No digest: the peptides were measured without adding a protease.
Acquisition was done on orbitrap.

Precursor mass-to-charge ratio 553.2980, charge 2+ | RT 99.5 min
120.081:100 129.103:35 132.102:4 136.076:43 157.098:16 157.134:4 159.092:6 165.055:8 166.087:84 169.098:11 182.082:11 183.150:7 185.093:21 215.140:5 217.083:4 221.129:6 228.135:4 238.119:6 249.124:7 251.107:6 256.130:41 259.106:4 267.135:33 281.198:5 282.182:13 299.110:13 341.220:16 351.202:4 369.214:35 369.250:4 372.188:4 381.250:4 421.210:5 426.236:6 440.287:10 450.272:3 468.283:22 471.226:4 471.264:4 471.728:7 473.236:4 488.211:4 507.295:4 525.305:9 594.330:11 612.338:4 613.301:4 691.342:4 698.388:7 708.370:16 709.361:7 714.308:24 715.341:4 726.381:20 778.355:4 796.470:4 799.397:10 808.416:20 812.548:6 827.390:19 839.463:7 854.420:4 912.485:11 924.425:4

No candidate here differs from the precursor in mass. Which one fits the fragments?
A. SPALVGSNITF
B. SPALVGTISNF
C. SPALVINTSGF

Choice A (SPALVGSNITF).

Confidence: confident, 99%
Annotation:
120.081 → F immonium
157.098 → a2
166.087 → y1
169.098 → internal PA
185.093 → b2
215.140 → internal IT
228.135 → a3
238.119 → b3-H2O
249.124 → y2-H2O
256.130 → b3
259.106 → internal GSN
267.135 → y2
282.182 → internal PAL
341.220 → a4
351.202 → b4-H2O
369.214 → b4
372.188 → internal GSNI
381.250 → internal PALV
440.287 → a5
450.272 → b5-H2O
468.283 → b5
507.295 → b6-H2O
525.305 → b6
594.330 → b7-H2O
612.338 → b7
698.388 → a8
708.370 → b8-H2O
726.381 → b8
839.463 → b9